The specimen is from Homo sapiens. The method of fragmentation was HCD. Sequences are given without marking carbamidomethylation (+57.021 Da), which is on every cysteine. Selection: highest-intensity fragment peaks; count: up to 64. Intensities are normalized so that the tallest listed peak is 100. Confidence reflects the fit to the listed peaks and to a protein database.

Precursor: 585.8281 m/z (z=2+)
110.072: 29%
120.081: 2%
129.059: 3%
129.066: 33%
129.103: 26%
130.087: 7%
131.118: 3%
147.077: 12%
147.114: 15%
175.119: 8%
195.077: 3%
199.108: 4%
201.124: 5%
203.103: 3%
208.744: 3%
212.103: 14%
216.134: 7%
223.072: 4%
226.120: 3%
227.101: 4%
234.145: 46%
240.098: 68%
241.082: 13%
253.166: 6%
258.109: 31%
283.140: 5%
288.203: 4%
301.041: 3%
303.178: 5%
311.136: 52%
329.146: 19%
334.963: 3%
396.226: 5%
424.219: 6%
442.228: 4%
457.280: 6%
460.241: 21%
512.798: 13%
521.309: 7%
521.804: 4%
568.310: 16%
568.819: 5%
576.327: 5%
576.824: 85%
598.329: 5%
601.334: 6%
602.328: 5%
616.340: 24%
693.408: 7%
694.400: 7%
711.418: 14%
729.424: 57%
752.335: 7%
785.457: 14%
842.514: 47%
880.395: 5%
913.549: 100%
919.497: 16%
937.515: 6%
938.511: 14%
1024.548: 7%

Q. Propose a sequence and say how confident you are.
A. EQALLRPQ[+0.9840]SK (99%)

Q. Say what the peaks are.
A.
y1-H2O: 129.103
y1-NH3: 130.087
y1: 147.114
internal-PQ[+0.9840]-CO: 199.108
y2-H2O: 216.134
internal-PQ[+0.9840]: 227.101
y2: 234.145
b2-H2O: 240.098
b2-NH3: 241.082
b2: 258.109
b3-H2O: 311.136
b3: 329.146
b7-NH3 2+: 396.226
b4-H2O: 424.219
b4: 442.228
y8 2+: 457.280
y4: 460.241
y9-NH3 2+: 512.798
y9 2+: 521.309
p-H2O 2+: 576.824
y5-H2O: 598.329
y5: 616.340
b6-H2O: 693.408
b6-NH3: 694.400
b6: 711.418
y6: 729.424
y7: 842.514
y8: 913.549
b8-H2O: 919.497
b8: 937.515
b9: 1024.548

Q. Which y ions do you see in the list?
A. y1, y2, y4, y5, y6, y7, y8 and y9.

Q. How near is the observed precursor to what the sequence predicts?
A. Theory gives m/z 585.8275; the error is then +1.0 ppm.

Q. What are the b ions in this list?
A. b2, b3, b4, b6, b8 and b9.

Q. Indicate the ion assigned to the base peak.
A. You are looking at y8 at m/z 913.549, which corresponds to the last 8 residues (ALLRPQSK), charge 1+.